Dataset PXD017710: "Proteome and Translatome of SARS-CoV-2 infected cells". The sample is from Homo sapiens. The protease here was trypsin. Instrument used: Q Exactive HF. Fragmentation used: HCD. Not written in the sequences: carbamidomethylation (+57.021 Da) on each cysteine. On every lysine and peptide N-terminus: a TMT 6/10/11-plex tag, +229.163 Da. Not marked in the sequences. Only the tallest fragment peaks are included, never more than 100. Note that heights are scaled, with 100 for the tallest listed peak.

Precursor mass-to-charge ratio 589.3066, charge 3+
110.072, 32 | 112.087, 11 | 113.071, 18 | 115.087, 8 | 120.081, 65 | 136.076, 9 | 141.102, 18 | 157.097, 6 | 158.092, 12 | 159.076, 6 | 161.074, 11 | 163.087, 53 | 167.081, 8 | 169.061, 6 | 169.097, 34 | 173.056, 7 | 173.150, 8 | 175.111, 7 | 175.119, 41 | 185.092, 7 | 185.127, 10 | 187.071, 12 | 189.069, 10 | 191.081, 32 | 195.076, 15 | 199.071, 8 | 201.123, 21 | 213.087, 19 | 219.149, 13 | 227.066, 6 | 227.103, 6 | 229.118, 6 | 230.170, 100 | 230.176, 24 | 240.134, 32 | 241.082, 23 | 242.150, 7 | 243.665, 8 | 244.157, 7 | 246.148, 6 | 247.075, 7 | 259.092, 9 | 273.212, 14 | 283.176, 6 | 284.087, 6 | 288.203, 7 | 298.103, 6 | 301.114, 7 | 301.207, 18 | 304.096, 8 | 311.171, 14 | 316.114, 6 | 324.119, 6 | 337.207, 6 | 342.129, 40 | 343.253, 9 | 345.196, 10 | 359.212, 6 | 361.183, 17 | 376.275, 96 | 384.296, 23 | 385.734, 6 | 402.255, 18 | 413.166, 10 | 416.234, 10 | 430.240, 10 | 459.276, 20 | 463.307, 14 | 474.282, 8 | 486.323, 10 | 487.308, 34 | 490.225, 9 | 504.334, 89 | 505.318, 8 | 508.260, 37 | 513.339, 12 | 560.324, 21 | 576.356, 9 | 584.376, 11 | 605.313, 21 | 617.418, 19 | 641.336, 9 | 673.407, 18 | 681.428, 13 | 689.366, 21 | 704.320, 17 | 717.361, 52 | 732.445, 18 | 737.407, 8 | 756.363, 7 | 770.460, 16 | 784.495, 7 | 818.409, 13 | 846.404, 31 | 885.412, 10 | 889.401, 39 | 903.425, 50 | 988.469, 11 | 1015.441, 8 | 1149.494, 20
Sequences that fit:
1) ATGEEEGMDIQK, 0.99
Theoretical neutral mass: 1764.8970 Da | Precursor mass error: +0.6 ppm | Share of listed intensity explained: 37% | Bond coverage: 10 of 11 | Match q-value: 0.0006 | From protein: Protein LTV1 homolog (LTV1, Q96GA3) | Measured neutral mass: 1764.898 Da
Marked peaks: 230.170 -> cleaved tag, 376.275 -> y1, 504.334 -> y2, 717.361 -> b5, 903.425 -> b7, 487.308 -> y2-NH3, 846.404 -> b6, 689.366 -> a5, 459.276 -> b3, 1149.494 -> b9, 617.418 -> y3, 732.445 -> y4, 402.255 -> b2, 301.207 -> b1, 273.212 -> a1, 818.409 -> a6, 885.412 -> b7-H2O, 486.323 -> y2-H2O, 304.096 -> internal GMD, 244.157 -> y2-NH3(2+), 298.103 -> internal GEE-H2O, 316.114 -> internal GEE